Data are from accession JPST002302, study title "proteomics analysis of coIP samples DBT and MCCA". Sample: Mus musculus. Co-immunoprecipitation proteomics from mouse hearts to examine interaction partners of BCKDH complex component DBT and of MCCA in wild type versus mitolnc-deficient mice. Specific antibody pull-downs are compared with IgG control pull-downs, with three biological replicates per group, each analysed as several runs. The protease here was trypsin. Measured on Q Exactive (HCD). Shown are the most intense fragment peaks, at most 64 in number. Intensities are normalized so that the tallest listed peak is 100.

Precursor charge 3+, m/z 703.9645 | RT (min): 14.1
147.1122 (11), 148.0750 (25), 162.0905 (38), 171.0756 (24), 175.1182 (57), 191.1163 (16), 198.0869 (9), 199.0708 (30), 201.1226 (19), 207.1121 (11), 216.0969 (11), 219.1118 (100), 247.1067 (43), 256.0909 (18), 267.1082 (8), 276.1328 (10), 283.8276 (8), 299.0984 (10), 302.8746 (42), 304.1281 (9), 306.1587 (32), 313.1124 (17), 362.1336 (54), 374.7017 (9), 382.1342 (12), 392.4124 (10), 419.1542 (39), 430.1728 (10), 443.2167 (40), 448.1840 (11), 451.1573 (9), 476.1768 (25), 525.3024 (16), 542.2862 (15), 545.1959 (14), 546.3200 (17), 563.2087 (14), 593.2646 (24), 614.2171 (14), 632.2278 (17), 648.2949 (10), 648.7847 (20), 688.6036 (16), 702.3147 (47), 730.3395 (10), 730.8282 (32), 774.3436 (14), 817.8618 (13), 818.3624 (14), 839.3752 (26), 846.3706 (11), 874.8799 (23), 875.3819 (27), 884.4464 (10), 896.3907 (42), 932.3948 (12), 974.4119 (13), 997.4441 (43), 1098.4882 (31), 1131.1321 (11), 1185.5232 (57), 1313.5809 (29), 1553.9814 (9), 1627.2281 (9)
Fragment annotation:
m/z 175.1182: y1
m/z 306.1587: y2
m/z 443.2167: y3
m/z 542.2862: y4
m/z 702.3147: y5
m/z 839.3752: y6
m/z 896.3907: y7
m/z 997.4441: y8
m/z 1098.4882: y9
m/z 1185.5232: y10
m/z 593.2646: y10++
m/z 1313.5809: y11
m/z 730.8282: y12++
m/z 774.3436: y13++
m/z 817.8618: y14++
m/z 846.3706: y15++
m/z 874.8799: y16++
m/z 932.3948: y17++
m/z 247.1067: b2
m/z 362.1336: b3
m/z 419.1542: b4
m/z 476.1768: b5
m/z 563.2087: b6
m/z 648.2949: y11-H2O++
m/z 648.7847: y11-NH3++
m/z 545.1959: b6-H2O
m/z 632.2278: b7-H2O
m/z 162.0905: a1
m/z 219.1118: a2
m/z 448.1840: a5
m/z 198.0869: internal QS-H2O
m/z 216.0969: internal QS
m/z 276.1328: internal FQ
m/z 818.3624: y14++ iso1
m/z 875.3819: y16++ iso1
Interpretation: [Delta:H(2)C(2)]-YGDGGSSFQSTTGHC[Carbamidomethyl]VHMR
Match confidence: 0.90
Modified residues: an acetaldehyde adduct on the N-terminus and carbamidomethylation on C15 | Precursor error: -3.6 ppm | Share of listed intensity explained: 70% | Backbone bonds with an ion: 17 of 18 | Source protein: Heterogeneous nuclear ribonucleoprotein H2 (Hnrnph2, P70333) | Protein positions: 276-294 | Taxon: Mus musculus | Neutral mass: 2108.872 Da